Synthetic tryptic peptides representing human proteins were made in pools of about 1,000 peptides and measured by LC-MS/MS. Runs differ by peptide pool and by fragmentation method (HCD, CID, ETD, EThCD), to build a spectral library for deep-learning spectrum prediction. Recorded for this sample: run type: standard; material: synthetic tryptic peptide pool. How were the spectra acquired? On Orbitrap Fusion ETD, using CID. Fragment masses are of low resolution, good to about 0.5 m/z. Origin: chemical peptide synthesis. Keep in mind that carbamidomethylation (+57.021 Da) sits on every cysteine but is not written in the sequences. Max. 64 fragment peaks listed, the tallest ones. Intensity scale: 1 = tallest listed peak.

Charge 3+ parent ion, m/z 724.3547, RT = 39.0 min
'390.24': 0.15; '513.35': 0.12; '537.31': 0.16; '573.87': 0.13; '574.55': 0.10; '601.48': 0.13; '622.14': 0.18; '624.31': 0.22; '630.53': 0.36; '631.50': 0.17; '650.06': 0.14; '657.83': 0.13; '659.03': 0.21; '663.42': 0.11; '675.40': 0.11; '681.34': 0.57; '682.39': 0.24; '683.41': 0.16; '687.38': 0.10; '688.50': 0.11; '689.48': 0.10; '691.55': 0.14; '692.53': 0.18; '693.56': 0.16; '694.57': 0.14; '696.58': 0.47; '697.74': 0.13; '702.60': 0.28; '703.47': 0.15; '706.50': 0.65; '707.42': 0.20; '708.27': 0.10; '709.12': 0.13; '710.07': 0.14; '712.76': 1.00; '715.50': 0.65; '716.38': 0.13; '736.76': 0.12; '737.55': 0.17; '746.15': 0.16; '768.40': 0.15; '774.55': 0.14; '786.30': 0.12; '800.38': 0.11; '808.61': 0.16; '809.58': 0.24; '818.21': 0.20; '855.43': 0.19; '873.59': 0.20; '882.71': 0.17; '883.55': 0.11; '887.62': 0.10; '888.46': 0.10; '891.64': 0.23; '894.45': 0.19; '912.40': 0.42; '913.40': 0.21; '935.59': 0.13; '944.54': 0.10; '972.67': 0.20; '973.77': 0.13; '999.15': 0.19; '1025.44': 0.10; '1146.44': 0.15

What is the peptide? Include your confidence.
1. KEDNLSLSCVIGSSGSFSQR 0.99

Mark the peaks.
[(390.24, "y3"), (513.35, "y10^2"), (537.31, "y4"), (573.87, "b10^2"), (624.31, "y5"), (630.53, "b11^2"), (659.03, "b12^2"), (681.34, "y6"), (682.39, "y6 M+1"), (687.38, "b6"), (702.60, "b13^2"), (746.15, "b14^2"), (768.40, "y7"), (774.55, "b15^2"), (786.30, "y15^2"), (800.38, "b7"), (818.21, "b16^2"), (855.43, "y8"), (894.45, "y9-H2O"), (912.40, "y9"), (913.40, "y9 M+1"), (999.15, "b19^2"), (1025.44, "y10"), (1146.44, "b10")]